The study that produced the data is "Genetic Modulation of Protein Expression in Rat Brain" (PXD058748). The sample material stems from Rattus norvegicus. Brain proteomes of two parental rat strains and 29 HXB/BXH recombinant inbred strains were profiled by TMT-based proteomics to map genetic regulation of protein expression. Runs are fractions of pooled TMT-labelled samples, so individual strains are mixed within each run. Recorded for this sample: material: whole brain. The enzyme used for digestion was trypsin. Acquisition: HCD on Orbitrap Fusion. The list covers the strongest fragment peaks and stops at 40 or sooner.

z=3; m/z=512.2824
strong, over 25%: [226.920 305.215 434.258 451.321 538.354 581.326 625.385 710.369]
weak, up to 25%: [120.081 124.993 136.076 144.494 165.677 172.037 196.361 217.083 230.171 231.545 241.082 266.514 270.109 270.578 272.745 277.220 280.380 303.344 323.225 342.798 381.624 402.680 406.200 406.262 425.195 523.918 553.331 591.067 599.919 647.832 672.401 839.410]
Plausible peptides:
1) [TMTpro]-EFEEASSK[TMTpro]: 99%
PTMs: a TMTpro tag on the N-terminus and a TMTpro tag on K8
Formula: C55[13C]14H109N11[15N]4O23
Monoisotopic mass: 1533.8172 Da
Precursor mass error: +5.3 ppm
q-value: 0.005
Order not shown by the fragments: none
Identified fragments: 451.321 y(1)+, 538.354 y(2)+, 625.385 y(3)+, 434.258 b(1)+, 581.326 b(2)+, 710.369 b(3)+, 839.410 b(4)+, 406.262 a(1)+, 553.331 a(2)+, 120.081 immonium F, 305.215 intact tag